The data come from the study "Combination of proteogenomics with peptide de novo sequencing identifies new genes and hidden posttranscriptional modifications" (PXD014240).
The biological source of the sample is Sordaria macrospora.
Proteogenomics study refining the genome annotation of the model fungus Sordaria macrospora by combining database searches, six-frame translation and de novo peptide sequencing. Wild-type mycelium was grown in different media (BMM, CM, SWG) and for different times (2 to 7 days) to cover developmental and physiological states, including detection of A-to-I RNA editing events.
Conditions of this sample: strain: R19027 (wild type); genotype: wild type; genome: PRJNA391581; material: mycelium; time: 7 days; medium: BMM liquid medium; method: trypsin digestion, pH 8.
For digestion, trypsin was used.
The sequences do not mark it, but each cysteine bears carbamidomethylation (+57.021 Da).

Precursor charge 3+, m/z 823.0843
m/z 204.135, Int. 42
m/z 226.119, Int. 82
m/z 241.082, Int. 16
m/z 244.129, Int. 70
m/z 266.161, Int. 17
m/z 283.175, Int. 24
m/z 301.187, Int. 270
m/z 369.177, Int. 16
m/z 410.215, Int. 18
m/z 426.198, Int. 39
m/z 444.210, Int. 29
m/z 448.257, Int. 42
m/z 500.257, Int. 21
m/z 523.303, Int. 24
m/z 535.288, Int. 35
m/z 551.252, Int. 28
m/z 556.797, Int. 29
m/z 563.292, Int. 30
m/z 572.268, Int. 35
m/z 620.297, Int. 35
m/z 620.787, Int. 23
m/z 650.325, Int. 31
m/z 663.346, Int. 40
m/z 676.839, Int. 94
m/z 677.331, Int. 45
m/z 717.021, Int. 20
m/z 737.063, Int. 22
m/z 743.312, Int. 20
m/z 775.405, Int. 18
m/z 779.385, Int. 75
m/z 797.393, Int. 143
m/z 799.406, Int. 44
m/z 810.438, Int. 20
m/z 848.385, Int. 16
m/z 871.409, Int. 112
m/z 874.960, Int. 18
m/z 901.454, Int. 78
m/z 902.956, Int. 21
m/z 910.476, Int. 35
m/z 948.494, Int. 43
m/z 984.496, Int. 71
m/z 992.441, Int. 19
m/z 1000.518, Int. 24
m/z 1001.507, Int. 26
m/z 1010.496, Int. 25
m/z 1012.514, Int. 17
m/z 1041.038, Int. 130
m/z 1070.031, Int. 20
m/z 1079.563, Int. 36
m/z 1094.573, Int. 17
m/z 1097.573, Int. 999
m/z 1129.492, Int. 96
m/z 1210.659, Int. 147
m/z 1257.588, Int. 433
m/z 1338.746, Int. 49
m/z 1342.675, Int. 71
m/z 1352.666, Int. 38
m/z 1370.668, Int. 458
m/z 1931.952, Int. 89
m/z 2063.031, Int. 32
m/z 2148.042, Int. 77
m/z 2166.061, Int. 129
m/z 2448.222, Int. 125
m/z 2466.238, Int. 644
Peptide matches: {"(ac)-TDKGQFESGHKIPVTHQSFPGK": "99%"}
Calculated monoisotopic mass: 2466.2292 Da | Error: +0.8 ppm | Explained intensity: 67% | Bonds covered: 16 of 21 | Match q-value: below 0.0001 | From protein: Oxidoreductase (SMACR_08481, A0A8S8ZJW1) | Location: 2-23 | Organism: Sordaria macrospora
Annotation:
m/z 204.135, Int. 42 y2
m/z 226.119, Int. 82 ?
m/z 241.082, Int. 16 b2-H2O
m/z 244.129, Int. 70 internal DK
m/z 266.161, Int. 17 internal HK
m/z 283.175, Int. 24 y3-H2O
m/z 301.187, Int. 270 y3
m/z 369.177, Int. 16 b3-H2O
m/z 410.215, Int. 18 internal SGHK
m/z 426.198, Int. 39 b4-H2O
m/z 444.210, Int. 29 b4
m/z 448.257, Int. 42 y4
m/z 500.257, Int. 21 ?
m/z 523.303, Int. 24 ?
m/z 535.288, Int. 35 y5
m/z 551.252, Int. 28 ?
m/z 556.797, Int. 29 ?
m/z 563.292, Int. 30 internal PVTHQ
m/z 572.268, Int. 35 b5
m/z 620.297, Int. 35 b11-H2O(2+)
m/z 620.787, Int. 23 b11-NH3(2+)
m/z 650.325, Int. 31 internal PVTHQS
m/z 663.346, Int. 40 y6
m/z 676.839, Int. 94 b12-H2O(2+)
m/z 677.331, Int. 45 b12-NH3(2+)
m/z 717.021, Int. 20 ?
m/z 737.063, Int. 22 ?
m/z 743.312, Int. 20 ?
m/z 775.405, Int. 18 ?
m/z 779.385, Int. 75 ?
m/z 797.393, Int. 143 ?
m/z 799.406, Int. 44 ?
m/z 810.438, Int. 20 y15(2+)
m/z 848.385, Int. 16 b7
m/z 871.409, Int. 112 ?
m/z 874.960, Int. 18 y16(2+)
m/z 901.454, Int. 78 y8
m/z 902.956, Int. 21 b16(2+)
m/z 910.476, Int. 35 ?
m/z 948.494, Int. 43 y17(2+)
m/z 984.496, Int. 71 ?
m/z 992.441, Int. 19 b9
m/z 1000.518, Int. 24 y9
m/z 1001.507, Int. 26 ?
m/z 1010.496, Int. 25 b18(2+)
m/z 1012.514, Int. 17 y18(2+)
m/z 1041.038, Int. 130 y19(2+)
m/z 1070.031, Int. 20 ?
m/z 1079.563, Int. 36 y10-H2O
m/z 1094.573, Int. 17 ?
m/z 1097.573, Int. 999 y10
m/z 1129.492, Int. 96 b10
m/z 1210.659, Int. 147 y11
m/z 1257.588, Int. 433 b11
m/z 1338.746, Int. 49 y12
m/z 1342.675, Int. 71 a12
m/z 1352.666, Int. 38 b12-H2O
m/z 1370.668, Int. 458 b12
m/z 1931.952, Int. 89 ?
m/z 2063.031, Int. 32 y19-H2O
m/z 2148.042, Int. 77 ?
m/z 2166.061, Int. 129 ?
m/z 2448.222, Int. 125 ?
m/z 2466.238, Int. 644 ?